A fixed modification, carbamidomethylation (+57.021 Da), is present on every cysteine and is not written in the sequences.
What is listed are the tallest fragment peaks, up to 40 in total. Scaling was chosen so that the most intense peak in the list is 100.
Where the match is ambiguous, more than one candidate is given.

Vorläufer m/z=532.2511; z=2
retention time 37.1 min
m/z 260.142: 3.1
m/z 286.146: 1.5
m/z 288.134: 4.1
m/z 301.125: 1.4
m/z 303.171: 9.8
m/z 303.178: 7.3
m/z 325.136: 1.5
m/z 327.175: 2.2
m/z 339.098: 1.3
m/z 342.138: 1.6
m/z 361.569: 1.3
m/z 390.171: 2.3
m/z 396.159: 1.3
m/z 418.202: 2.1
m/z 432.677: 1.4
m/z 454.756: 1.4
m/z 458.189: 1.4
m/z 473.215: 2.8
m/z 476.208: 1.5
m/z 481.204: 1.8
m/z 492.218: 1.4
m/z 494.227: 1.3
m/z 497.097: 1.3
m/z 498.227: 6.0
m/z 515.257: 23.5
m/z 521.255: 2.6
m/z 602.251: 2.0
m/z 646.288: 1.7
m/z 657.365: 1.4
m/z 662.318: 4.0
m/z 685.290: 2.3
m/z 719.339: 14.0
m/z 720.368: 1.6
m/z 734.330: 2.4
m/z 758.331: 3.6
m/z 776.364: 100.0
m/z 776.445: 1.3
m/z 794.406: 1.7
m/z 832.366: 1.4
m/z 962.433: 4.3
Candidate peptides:
- TWGGFPDQR (99%)
Modifications: none
Formula: C48H66N14O14
Calculated mass: 1062.4883 Da
Precursor error: -0.6 ppm
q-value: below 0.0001
Protein match: Cyclin-G1 (CCNI2, E1BC90)
Precursor neutral mass: 1062.488 Da
Fragment assignments:
  260.142 a2
  286.146 y2-NH3
  288.134 b2
  301.125 int(WGG)
  303.178 y2
  418.202 y3
  473.215 y8-NH3^2
  498.227 y4-NH3
  515.257 y4
  646.288 b6
  662.318 y5
  719.339 y6
  776.364 y7
  962.433 y8

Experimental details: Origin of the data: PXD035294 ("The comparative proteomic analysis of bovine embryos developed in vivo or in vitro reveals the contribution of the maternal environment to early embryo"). This one is from Bos taurus. Recorded for this sample: material: pool of 4 embryos; time: 4-6 cell stage. Protein cleavage by trypsin. MS used: timsTOF.